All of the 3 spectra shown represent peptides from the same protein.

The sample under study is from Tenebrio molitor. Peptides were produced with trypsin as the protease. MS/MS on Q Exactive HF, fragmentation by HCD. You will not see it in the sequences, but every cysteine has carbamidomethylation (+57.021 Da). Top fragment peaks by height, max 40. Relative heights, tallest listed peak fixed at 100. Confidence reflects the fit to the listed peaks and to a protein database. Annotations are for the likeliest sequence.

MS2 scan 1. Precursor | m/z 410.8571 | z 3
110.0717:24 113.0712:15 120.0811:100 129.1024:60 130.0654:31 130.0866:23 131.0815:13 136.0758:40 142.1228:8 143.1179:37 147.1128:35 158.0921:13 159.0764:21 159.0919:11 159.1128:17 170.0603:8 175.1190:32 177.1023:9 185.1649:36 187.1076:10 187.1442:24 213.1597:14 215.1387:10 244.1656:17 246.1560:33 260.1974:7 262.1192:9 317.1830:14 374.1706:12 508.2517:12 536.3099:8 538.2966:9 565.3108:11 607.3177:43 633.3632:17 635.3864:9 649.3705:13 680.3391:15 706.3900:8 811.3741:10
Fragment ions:
- 175.1190: y1 +R
- 565.3108: y4 +DFK
- 680.3391: y5 +D
- 811.3741: y6 +M
- 159.0764: b2 +GT
- 158.0921: y1-NH3
- 131.0815: a2
- 120.0811: imm(F)
Plausible peptides:
#1 GTFNMDDFKR (99%)

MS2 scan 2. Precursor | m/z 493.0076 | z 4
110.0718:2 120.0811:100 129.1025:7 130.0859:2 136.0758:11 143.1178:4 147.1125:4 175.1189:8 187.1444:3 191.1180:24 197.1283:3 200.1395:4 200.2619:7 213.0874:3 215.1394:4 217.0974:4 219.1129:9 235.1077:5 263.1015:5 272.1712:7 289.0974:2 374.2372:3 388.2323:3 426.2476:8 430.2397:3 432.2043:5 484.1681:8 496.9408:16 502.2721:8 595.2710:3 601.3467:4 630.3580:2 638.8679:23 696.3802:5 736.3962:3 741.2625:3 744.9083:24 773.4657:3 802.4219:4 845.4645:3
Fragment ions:
- 175.1189: y1 +R
- 388.2323: y3 +VN
- 502.2721: y4 +N
- 601.3467: y5 +V
- 845.4645: y7 +PF
- 638.8679: y10^2 +FRK
- 426.2476: y10^3
- 696.3802: y11^2 +D
- 744.9083: y12^2 +P
- 496.9408: y12^3
- 802.4219: y13^2 +D
- 219.1129: b2 +FA
- 630.3580: y10-NH3^2
- 736.3962: y12-NH3^2
- 191.1180: a2
- 213.0874: internal DP
- 235.1077: internal FD-CO
- 263.1015: internal FD
- 120.0811: imm(F)
Plausible peptides:
#1 FAFDPDFRKPFVNVNR (99%)

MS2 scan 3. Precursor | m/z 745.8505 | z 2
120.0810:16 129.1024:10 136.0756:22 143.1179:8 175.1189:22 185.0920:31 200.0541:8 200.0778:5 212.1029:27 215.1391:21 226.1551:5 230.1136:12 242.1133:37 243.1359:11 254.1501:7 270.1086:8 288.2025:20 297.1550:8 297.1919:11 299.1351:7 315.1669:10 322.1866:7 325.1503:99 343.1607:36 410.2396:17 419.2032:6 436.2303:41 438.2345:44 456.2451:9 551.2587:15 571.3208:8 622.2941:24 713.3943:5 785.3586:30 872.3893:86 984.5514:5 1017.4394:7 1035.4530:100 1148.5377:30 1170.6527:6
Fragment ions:
- 175.1189: y1 +R
- 322.1866: y2 +F
- 436.2303: y3 +N
- 551.2587: y4 +D
- 622.2941: y5 +A
- 785.3586: y6 +Y
- 872.3893: y7 +S
- 1035.4530: y8 +Y
- 1148.5377: y9 +L
- 185.0920: b2 +(+42.01)-AA
- 242.1133: b3 +G
- 343.1607: b4 +T
- 456.2451: b5 +L
- 419.2032: y3-NH3
- 1017.4394: y8-H2O
- 325.1503: b4-H2O
- 438.2345: b5-H2O
- 315.1669: a4
- 212.1029: internal AGT-H2O
- 215.1391: internal TL
- 230.1136: internal AGT
- 120.0810: imm(F)
- 136.0756: imm(Y)
Plausible peptides:
#1 (+42.01)-AAGTLYSYADNFR (99%)

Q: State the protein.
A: Elongation factor 1-gamma (GEV33_012805, A0A8J6H906).

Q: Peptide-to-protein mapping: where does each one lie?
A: AAGTLYSYADNFR (2-14), FAFDPDFRKPFVNVNR (174-189), GTFNMDDFKR (284-293).

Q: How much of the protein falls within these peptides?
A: 39 of the 433 residues, or 9%.